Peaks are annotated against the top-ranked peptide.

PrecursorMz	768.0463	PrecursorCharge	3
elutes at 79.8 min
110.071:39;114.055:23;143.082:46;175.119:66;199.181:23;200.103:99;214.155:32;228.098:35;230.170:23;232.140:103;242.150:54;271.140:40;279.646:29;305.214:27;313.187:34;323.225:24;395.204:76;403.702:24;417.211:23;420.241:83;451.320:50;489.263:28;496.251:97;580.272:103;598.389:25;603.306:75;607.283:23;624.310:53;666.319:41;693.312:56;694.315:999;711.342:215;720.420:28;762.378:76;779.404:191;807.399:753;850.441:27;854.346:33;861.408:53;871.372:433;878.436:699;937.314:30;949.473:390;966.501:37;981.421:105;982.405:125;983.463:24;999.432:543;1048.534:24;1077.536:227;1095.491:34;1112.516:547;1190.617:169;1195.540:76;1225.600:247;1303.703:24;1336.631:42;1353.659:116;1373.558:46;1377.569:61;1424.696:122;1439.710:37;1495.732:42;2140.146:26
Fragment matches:
  175.119 y1+
  232.140 y2+
  395.204 y3+
  496.251 y4+
  624.310 y5+
  711.342 y6+
  871.372 y7+
  999.432 y8+
  1112.516 y9+
  1225.600 y10+
  1353.659 y11+
  1424.696 y12+
  1495.732 y13+
  420.241 b1+
  580.272 b2+
  694.315 b3+
  807.399 b4+
  878.436 b5+
  949.473 b6+
  1077.536 b7+
  1190.617 b8+
  1303.703 b9+
  607.283 y5-NH3+
  854.346 y7-NH3+
  981.421 y8-H2O+
  982.405 y8-NH3+
  1095.491 y9-NH3+
  1336.631 y11-NH3+
  861.408 b5-NH3+
  666.319 a3+
  779.404 a4+
  850.441 a5+
  762.378 p-NH3+++
  143.082 int(AA)
  200.103 int(AQ)
  214.155 int(QL-CO)
  242.150 int(QL)
  271.140 int(AAQ)
  313.187 int(AQL)
  305.214 cleaved tag
Ranking:
  (tmtpro)-DC(cam)NLAAQLLQC(cam)SQTYGR [very strong]
PTMs: a TMTpro tag on the N-terminus, carbamidomethylation on C2 and carbamidomethylation on C11; Mass error: +0.2 ppm; From protein: Brain-enriched guanylate kinase-associated protein (Begain, O88881); Protein positions: 142-158; Taxon: Rattus norvegicus; Measured neutral mass: 2301.117 Da; Order taken from the database: none

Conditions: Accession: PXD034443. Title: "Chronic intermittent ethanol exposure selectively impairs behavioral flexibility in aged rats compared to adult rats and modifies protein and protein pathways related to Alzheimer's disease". The sample was sourced from Rattus norvegicus. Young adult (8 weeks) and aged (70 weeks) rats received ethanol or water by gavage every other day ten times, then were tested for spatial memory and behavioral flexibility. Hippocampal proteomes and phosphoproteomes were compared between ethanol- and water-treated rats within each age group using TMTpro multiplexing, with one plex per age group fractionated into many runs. Conditions of this sample: material: hippocampus; time: aged (70 weeks old at start); tmt mix: ethanol gavage and water gavage rats; fraction: 7. The digest was prepared with trypsin. The mass spectrometer used for acquisition was Q Exactive HF.